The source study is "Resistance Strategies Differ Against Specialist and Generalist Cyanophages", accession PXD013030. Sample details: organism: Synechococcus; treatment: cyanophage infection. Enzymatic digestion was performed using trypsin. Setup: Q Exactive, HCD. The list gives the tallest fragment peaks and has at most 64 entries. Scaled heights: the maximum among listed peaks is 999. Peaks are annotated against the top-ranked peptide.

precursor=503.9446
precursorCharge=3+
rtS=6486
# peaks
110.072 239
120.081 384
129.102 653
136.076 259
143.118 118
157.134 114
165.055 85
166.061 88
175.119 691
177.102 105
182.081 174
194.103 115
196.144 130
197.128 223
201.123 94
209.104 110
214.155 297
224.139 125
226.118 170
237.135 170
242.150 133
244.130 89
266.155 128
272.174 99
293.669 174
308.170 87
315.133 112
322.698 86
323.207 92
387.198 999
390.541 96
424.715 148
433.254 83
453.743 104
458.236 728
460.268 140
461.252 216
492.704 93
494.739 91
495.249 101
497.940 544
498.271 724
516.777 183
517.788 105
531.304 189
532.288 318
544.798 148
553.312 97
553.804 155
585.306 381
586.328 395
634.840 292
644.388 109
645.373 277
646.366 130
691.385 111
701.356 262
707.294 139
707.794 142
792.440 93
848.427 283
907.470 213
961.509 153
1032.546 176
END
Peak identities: 110.072 = Imm-H, 120.081 = Imm-F, 175.119 = y1, 194.103 = y3²⁺, 209.104 = int HA, 214.155 = a2, 224.139 = b2-H2O, 237.135 = int VH, 242.150 = b2, 244.130 = int DK, 266.155 = b5-H2O²⁺, 293.669 = y5²⁺, 308.170 = int VHA, 322.698 = b6-H2O²⁺, 323.207 = b3-H2O, 387.198 = y3, 390.541 = y10³⁺, 424.715 = y7²⁺, 453.743 = b8-H2O²⁺, 458.236 = y4, 460.268 = b4-H2O, 461.252 = b4-NH3, 497.940 = parent-H2O³⁺, 498.271 = parent-NH3³⁺, 516.777 = y9²⁺, 517.788 = b9-H2O²⁺, 531.304 = b5-H2O, 532.288 = b5-NH3, 553.312 = b10-H2O²⁺, 553.804 = b10-NH3²⁺, 585.306 = y10²⁺, 586.328 = y5, 634.840 = y11²⁺, 644.388 = b6-H2O, 645.373 = b6-NH3, 691.385 = y12²⁺, 701.356 = y6, 792.440 = b7-NH3, 848.427 = y7, 907.470 = b8-NH3, 961.509 = y8, 1032.546 = y9
Matches:
1. QLVHALFDKAPDR	0.99
Modified residues: none
Formula: C68H108N20O19
Error: +1.3 ppm
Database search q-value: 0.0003
Neutral mass: 1508.812 Da
Order taken from the database: P11-D12